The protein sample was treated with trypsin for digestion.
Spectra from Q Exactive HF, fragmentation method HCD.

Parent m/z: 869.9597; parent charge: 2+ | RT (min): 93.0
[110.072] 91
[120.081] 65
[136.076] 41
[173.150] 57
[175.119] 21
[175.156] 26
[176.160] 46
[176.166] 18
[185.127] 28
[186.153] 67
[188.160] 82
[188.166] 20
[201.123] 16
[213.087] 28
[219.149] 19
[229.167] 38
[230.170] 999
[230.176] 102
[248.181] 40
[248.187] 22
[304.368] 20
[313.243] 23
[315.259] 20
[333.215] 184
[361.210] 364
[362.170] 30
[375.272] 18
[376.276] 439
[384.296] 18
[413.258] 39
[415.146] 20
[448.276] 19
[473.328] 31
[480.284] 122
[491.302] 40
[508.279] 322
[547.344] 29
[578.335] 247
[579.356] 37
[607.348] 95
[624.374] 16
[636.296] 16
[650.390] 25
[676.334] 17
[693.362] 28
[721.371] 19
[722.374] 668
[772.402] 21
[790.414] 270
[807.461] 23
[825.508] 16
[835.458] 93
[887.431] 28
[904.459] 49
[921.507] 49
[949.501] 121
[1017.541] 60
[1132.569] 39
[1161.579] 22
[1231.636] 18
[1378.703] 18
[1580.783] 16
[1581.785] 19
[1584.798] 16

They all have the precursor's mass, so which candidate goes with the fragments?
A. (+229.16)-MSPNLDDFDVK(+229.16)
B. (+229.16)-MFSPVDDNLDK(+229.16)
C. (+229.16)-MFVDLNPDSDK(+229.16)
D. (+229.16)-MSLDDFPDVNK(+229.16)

Answer: C

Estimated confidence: 99%
Fragment ions:
230.170: whole tag
722.374: b4
376.276: y1
361.210: b1
508.279: b2
790.414: y5
578.335: y3
333.215: a1
480.284: a2
949.501: b6
607.348: b3
835.458: b5
120.081: immonium F
1017.541: y7
904.459: y6
921.507: a6
491.302: y2
1132.569: y8
579.356: a3
362.170: int. FVD
887.431: y6-NH3
693.362: y4
213.087: int. PD
807.461: a5
1161.579: b8
772.402: y5-H2O
415.146: int. PDSD
1231.636: y9
1378.703: y10
676.334: y4-NH3